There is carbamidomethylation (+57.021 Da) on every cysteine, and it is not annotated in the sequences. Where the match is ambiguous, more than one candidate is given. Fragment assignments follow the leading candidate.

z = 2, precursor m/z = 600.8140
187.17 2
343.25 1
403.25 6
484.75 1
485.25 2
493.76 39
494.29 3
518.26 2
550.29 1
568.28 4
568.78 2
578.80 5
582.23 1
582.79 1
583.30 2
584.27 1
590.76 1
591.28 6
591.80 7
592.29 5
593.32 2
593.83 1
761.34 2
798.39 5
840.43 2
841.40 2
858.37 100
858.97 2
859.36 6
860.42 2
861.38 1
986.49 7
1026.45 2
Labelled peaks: 403.25 = y3 +VER; 518.26 = y4 +D; 858.37 = y7 +PNE; 986.49 = y8 +K; 493.76 = y8²⁺; 798.39 = b7; 841.40 = y7-NH3; 591.80 = precursor-H2O²⁺
Peptide: TLKPNEDVER - very strong, 99%
Chemical formula: C50H85N15O19; Monoisotopic mass: 1199.6146 Da; Bonds covered: 4 of 9; Precursor neutral mass: 1199.613 Da

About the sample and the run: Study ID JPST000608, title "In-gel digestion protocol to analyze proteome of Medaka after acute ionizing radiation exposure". Proteolysis: trypsin. Fragment masses are of low resolution, good to about 0.5 m/z.